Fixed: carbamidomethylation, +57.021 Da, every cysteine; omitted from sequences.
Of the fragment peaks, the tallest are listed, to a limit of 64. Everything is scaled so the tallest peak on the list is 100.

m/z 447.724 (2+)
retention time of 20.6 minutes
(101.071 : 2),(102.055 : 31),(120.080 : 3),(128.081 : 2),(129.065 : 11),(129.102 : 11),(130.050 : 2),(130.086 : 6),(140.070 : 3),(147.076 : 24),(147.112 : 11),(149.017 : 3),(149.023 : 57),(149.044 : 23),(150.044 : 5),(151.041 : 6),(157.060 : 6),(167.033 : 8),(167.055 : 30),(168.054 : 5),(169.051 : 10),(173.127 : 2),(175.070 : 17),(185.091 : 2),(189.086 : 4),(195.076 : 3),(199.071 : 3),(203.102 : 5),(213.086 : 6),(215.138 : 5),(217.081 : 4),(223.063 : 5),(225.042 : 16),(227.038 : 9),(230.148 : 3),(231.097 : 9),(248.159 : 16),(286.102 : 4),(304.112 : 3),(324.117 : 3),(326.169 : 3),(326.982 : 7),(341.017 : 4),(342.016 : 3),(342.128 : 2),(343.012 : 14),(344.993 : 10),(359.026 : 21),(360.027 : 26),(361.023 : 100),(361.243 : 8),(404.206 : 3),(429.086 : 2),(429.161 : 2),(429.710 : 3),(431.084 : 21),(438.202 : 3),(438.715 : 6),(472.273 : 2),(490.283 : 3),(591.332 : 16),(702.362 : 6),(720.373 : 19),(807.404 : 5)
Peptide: SSETELTK
Estimated probability: 99%
Modified residues: none
Elemental formula: C36H63N9O17
Monoisotopic mass: 893.4342 Da
Protein match: Eukaryotic translation initiation factor 2 subunit 2 (Bma-iftb-1, A0A0K0JG92)
Taxon: Brugia malayi
Neutral mass: 893.433 Da
Order not shown by the fragments: none
Identified fragments:
102.055: imm E
129.102: y1-H2O
130.086: y1-NH3
147.076: a2
147.112: y1
157.060: b2-H2O
175.070: b2
230.148: y2-H2O
248.159: y2
286.102: b3-H2O
304.112: b3
361.243: y3
404.206: y7²⁺
438.715: precursor-H2O²⁺
472.273: y4-H2O
490.283: y4
591.332: y5
702.362: y6-H2O
720.373: y6
807.404: y7

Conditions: In terms of species, the sample is from Brugia malayi. Sample conditions: material: whole worms; time: adult male; treatment: PNGase F deglycosylation in 18O water; extract: total tryptic peptides (no enrichment). Proteins were cut into peptides with trypsin. Acquisition was done on Q Exactive.